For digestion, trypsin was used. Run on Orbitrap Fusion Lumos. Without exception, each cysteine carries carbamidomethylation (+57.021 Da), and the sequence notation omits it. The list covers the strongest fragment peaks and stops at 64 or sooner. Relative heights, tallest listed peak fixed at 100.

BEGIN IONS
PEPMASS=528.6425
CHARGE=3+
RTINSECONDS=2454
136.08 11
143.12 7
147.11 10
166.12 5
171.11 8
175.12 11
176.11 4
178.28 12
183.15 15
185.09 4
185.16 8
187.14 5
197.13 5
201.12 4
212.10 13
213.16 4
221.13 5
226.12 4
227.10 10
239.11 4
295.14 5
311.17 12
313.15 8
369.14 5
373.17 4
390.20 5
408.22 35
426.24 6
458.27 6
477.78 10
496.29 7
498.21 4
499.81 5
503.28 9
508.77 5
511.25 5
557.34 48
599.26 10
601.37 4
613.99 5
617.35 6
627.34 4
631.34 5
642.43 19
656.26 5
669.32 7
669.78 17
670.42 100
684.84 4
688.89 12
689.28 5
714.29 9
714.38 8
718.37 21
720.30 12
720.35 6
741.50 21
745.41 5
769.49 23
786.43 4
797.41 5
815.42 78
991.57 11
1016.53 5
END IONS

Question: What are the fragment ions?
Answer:
y1	147.11
y3	390.20
y4	503.28
y5	631.34
y6	718.37
y7	815.42
y7++	408.22
b4	458.27
b5	557.34
b6	670.42
b7	769.49
y3-NH3	373.17
y7-H2O	797.41
b4-NH3++	221.13
a6	642.43
a7	741.50
int. PS	185.09
int. VL-CO	185.16
int. VP	197.13
int. VT	201.12
int. VL	213.16
int. PSQ-H2O	295.14
int. PSQ	313.15
int. PSQL	426.24
int. PSQLQD	669.32

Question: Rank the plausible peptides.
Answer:
1. RVTTVLVPSQLQDK	99%

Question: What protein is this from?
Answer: Lipopolysaccharide export system protein LptA (lptA, P0ADV3), residues 159 to 172.